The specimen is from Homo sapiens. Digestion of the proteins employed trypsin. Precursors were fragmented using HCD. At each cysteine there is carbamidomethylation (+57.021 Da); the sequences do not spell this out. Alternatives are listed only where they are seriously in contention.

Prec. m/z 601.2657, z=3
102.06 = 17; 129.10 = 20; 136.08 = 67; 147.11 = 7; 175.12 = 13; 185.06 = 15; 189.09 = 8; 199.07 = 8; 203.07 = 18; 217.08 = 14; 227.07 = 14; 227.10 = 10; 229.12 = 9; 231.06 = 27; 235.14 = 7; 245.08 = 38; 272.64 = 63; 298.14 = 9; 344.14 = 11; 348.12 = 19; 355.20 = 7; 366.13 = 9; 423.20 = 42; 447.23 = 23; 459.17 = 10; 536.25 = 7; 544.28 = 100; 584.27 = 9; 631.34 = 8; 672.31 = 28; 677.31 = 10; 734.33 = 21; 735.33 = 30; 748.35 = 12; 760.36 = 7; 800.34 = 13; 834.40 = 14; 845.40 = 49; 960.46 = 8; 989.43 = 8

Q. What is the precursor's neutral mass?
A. Result 1800.775 Da; calc: (m/z − 1.00728) × 3.

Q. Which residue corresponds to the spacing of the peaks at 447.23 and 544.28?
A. The spacing of 97.05 matches proline (P), whose residue mass is 97.05.

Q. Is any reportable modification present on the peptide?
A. Nope.

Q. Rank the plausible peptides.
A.
1) DDLDPEKNDSEPGSQR (0.99)

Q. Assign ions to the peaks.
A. immonium E (102.06), y1 (175.12), a2 (203.07), b2 (231.06), y5^2 (272.64), b3 (344.14), int PEK (355.20), y4 (447.23), b4 (459.17), y5 (544.28), int PEKND (584.27), y12^2 (672.31), y7 (760.36), y9 (989.43)

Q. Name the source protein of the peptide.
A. Voltage-dependent calcium channel subunit alpha-2/delta-1 (CACNA2D1, P54289), residues 129 to 144.

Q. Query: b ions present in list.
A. b2, b3 and b4.

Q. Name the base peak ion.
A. m/z 544.28 is assigned as y5, that is, the last 5 residues (PGSQR), charge 1+.

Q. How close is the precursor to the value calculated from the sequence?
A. Calc. m/z 601.2660, error -0.5 ppm.